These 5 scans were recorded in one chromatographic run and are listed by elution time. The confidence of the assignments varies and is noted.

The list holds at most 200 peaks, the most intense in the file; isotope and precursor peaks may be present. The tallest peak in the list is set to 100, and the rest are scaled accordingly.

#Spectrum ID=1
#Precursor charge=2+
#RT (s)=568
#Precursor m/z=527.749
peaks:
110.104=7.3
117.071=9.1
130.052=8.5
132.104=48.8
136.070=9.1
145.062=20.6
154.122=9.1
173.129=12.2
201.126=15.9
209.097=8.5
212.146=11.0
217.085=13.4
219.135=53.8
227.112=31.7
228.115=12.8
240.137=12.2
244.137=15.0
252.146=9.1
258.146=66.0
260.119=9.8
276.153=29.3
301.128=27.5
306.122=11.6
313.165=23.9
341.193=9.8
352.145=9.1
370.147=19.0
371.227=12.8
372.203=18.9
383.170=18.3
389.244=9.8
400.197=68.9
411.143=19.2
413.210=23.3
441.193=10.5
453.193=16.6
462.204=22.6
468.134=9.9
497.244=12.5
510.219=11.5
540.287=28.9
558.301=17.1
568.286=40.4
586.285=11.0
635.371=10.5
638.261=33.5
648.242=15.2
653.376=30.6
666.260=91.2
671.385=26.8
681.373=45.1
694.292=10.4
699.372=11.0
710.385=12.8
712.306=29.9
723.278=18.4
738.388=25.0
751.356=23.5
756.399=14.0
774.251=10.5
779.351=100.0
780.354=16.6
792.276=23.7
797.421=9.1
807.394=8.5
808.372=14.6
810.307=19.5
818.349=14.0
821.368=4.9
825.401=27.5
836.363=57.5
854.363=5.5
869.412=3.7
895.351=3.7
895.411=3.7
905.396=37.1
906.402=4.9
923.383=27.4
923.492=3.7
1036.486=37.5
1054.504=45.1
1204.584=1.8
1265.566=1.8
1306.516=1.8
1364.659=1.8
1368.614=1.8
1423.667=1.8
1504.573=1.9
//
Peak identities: y1 +L at 132.104, y2 +S at 219.135, y3 +G at 276.153, y4 +L at 389.244, b2 +SR at 244.137, b3 +S[Phospho] at 411.143, b6 +SPA at 666.260, b7 +L at 779.351, b8 +G at 836.363, b9 +S at 923.383, b9^2 at 462.204, y2-H2O at 201.126, y3-H2O at 258.146, y4-H2O at 371.227, b2-NH3 at 227.112, b3-H3PO4 at 313.165, b4-H3PO4 at 400.197, b5-H3PO4 at 497.244, b6-H3PO4 at 568.286, b6-H2O at 648.242, b7-H3PO4 at 681.373, b7-H3PO4^2 at 341.193, b8-H3PO4 at 738.388, b8-H2O at 818.349, b9-H2O at 905.396, b9-H3PO4^2 at 413.210, b9-H2O^2 at 453.193, a7 at 751.356, a8 at 808.372, internal-GS at 145.062, b7 13C at 780.354, b9-H2O 13C at 906.402
Peptide: SRS[Phospho]SPALGSL
Confidence: medium
Other possibilities: SRSS[Phospho]PALGSL (very low)
These differ only in where the modification sits.

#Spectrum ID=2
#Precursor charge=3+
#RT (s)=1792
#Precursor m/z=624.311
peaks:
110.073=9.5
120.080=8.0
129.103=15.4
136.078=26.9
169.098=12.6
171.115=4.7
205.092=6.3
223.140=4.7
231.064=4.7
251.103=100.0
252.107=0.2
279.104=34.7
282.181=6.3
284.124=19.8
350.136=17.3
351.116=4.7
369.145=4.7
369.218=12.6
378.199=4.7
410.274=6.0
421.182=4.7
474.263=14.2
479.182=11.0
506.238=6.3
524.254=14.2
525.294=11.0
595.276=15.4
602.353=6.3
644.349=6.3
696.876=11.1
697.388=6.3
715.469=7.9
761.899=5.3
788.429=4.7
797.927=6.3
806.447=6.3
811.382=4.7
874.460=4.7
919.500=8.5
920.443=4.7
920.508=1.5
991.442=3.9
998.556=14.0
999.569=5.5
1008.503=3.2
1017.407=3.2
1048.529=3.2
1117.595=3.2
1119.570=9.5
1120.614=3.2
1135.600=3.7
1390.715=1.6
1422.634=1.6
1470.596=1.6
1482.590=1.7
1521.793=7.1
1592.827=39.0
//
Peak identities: y5 at 474.263, y6 +K at 602.353, y10 at 998.556, y11 +H at 1135.600, y14^2 +GSL at 696.876, y15 +E at 1521.793, y16 +A at 1592.827, b3 +DYA at 350.136, b4 +E at 479.182, y11-H2O at 1117.595, a2 at 251.103, internal-PA at 169.098, internal-PAL at 282.181, internal-PAD at 284.124, internal-HPAD at 421.182, immonium H at 110.073, immonium Y at 136.078, a2 13C at 252.107
Peptide: DYAEGSLHPADLKPALSS
Confidence: fairly high
Termini: one end was not made by the enzyme

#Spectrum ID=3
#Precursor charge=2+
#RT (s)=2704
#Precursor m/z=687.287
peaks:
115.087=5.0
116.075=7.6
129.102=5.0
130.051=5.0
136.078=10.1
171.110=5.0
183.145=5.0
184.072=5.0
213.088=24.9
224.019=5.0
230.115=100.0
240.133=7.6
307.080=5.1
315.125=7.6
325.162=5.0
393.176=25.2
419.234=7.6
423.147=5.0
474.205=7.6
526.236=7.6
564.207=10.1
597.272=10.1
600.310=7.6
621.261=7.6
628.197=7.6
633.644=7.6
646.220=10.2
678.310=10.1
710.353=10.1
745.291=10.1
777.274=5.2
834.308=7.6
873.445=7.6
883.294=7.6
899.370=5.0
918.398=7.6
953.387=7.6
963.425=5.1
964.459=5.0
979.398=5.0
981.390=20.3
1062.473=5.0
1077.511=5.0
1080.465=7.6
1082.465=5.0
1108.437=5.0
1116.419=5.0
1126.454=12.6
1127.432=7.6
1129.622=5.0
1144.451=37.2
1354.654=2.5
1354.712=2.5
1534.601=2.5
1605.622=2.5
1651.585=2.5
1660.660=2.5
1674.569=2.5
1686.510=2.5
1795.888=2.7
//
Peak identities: y2 +PN at 230.115, y3 +Y at 393.176, y5 +GF at 597.272, y6 +L at 710.353, b10 at 981.390, b11 +Y at 1144.451, y2-NH3 at 213.088, y10-H2O at 1080.465, b7-H2O at 646.220, b11-H2O at 1126.454, immonium Y at 136.078
Peptide: M[Oxidation]GADDGTLGFYPN
Confidence: medium

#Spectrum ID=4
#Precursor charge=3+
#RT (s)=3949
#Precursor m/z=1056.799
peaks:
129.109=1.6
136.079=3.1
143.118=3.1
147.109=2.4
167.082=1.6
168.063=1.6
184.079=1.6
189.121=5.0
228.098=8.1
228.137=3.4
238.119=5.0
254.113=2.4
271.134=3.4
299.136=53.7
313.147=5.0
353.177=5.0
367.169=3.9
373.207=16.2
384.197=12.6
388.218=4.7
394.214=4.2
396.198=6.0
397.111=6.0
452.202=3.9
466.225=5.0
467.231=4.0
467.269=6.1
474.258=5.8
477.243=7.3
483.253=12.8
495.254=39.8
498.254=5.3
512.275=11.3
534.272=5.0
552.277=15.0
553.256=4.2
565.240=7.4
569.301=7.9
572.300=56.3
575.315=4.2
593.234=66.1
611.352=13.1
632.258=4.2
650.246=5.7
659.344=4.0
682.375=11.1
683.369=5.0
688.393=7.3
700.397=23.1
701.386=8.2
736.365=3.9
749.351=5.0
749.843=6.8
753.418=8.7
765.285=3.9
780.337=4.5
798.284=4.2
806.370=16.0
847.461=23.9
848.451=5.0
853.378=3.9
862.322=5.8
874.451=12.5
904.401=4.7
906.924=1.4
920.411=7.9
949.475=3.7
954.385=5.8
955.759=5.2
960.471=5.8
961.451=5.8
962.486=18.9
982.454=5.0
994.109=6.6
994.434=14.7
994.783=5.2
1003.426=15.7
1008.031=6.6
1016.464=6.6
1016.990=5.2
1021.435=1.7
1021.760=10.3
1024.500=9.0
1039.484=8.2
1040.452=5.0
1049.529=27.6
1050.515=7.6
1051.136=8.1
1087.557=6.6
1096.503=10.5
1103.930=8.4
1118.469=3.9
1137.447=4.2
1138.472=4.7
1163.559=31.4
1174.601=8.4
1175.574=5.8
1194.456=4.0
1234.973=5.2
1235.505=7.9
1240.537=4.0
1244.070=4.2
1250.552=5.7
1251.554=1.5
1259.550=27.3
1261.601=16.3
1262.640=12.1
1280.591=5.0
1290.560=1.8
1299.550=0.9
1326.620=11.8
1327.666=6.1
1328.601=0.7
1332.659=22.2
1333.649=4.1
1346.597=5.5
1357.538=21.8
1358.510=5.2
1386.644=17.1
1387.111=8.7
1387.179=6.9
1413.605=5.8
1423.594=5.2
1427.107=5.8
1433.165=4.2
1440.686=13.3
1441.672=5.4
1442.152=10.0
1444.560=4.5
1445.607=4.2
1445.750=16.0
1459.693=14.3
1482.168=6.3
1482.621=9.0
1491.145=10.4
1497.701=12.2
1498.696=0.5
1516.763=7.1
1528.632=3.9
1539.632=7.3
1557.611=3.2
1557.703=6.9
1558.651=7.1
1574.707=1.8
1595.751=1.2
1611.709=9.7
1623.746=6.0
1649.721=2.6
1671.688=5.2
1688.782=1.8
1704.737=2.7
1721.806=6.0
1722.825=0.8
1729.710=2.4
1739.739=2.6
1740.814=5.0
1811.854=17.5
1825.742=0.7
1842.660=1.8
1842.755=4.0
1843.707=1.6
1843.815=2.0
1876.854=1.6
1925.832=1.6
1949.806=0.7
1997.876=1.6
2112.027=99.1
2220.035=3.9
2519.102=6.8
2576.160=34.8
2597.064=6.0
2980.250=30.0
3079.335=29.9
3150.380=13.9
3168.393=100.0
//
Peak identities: y2 +VA at 189.121, y5 +AGA at 388.218, y7 +PS at 572.300, y8 +K at 700.397, y9 +F at 847.461, y10 +D at 962.486, y11 +S at 1049.529, y12 +N at 1163.559, y13 +Y at 1326.620, y14 +N at 1440.686, y15 +G at 1497.701, y15^2 at 749.351, y16 +N at 1611.709, y16^2 at 806.370, y18 +SL at 1811.854, y20^2 +GY at 1016.464, y22 +ST at 2220.035, y25 +PDS at 2519.102, y26 +G at 2576.160, y28^2 +PV at 1386.644, b4 at 397.111, b6 +PV at 593.234, b7 +G at 650.246, b9 +PD at 862.322, b12 +SST at 1137.447, b13 +G at 1194.456, b14 +Y at 1357.538, b15 +S at 1444.560, b16 +L at 1557.611, b17 +N at 1671.688, b19 +GN at 1842.755, b25 at 2597.064, b30 at 2980.250, b31 +V at 3079.335, y8-H2O at 682.375, y8-NH3 at 683.369, b3-H3PO4 at 228.098, b4-H3PO4 at 299.136, b6-H3PO4 at 495.254, b7-H3PO4 at 552.277, b12-H3PO4 at 1039.484, b13-H3PO4 at 1096.503, b14-H3PO4 at 1259.550, b15-H3PO4 at 1346.597, b16-H3PO4 at 1459.693, b16-H2O at 1539.632, b19-NH3 at 1825.742, prec-NH3^3 at 1051.136, internal-PSAG at 313.147, internal-PVGPD at 466.225, internal-PSAGAV at 483.253, internal-PVGPDS at 553.256, y15 13C at 1498.696
Peptide: TGS[Phospho]APVGPDSSTGYSLNGNYNSDFKPSAGAVA
Confidence: medium
Other possibilities: T[Phospho]GSAPVGPDSSTGYSLNGNYNSDFKPSAGAVA (very low)
These differ only in where the modification sits.

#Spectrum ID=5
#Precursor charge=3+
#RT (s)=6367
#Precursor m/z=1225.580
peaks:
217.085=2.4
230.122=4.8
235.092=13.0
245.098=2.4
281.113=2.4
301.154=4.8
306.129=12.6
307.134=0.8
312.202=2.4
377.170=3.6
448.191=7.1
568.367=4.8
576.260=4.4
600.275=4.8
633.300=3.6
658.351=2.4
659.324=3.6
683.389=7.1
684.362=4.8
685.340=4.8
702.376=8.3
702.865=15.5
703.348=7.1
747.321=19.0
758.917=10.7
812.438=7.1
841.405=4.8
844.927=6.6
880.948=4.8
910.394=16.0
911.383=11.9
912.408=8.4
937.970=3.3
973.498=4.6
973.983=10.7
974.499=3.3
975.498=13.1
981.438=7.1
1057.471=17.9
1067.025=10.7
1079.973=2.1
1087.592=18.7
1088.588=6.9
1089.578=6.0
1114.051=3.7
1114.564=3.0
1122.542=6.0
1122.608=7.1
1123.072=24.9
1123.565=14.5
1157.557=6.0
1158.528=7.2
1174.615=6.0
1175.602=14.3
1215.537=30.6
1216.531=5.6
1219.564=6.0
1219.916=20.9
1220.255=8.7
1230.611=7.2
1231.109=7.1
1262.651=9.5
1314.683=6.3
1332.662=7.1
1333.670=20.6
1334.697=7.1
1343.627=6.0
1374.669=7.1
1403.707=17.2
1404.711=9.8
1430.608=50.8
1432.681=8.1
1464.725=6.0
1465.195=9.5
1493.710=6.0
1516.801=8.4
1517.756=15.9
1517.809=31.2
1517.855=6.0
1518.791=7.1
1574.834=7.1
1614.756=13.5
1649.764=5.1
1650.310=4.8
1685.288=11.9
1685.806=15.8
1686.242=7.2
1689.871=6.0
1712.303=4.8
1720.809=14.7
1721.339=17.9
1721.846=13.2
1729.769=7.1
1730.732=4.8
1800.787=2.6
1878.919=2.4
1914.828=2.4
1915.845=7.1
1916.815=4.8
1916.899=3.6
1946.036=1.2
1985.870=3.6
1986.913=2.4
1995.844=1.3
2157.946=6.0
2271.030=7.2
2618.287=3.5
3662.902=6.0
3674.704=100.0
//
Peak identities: y2 +SE at 235.092, y3 +A at 306.129, y4 +A at 377.170, y6 +QA at 576.260, y7 +G at 633.300, y9 +GG at 747.321, y10 +Y at 910.394, y11 +F at 1057.471, y12 +T at 1158.528, y13 +G at 1215.537, y15 +SQ at 1430.608, y17 +AI at 1614.756, y18 +D at 1729.769, y19 +A at 1800.787, y20 +N at 1914.828, y21 +A at 1985.870, y23 +GD at 2157.946, y24 +L at 2271.030, b5 at 568.367, b6 +D at 683.389, b7 +Q[Deamidated] at 812.438, b8 +Y at 975.498, b10 +LS at 1175.602, b11 +S at 1262.651, b12 +A at 1333.670, b13^2 +A at 702.865, b14 +L at 1517.809, b15 +G at 1574.834, b16 +D at 1689.871, b17^2 +A at 880.948, b18^2 +N at 937.970, b19^2 +A at 973.498, b22^2 +DAI at 1123.072, b24^2 +SQ at 1230.611, b26 +GT at 2618.287, b28^2 +FY at 1464.725, b33^2 at 1649.764, b34^2 +A at 1685.288, b35^2 +A at 1720.809, y2-H2O at 217.085, b12-H2O^2 at 658.351, b22-H2O^2 at 1114.051, b23-H2O^2 at 1157.557, b27-NH3^2 at 1374.669, b35-NH3^2 at 1712.303, prec-H2O^3 at 1219.564, prec-NH3^3 at 1219.916, internal-AAAS at 301.154, y3 13C at 307.134, b22^2 13C at 1123.565, y13 13C at 1216.531, prec-NH3^3 13C at 1220.255, b24^2 13C at 1231.109
Peptide: RVQLADQ[Deamidated]YLSSAALGDANADAISQGTFYGGGQAAASE
Confidence: fairly high

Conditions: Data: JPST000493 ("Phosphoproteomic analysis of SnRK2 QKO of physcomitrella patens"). Sample conditions: organism: Physcomitrella patens. enzyme=trypsin. The peptides were measured on TripleTOF 5600.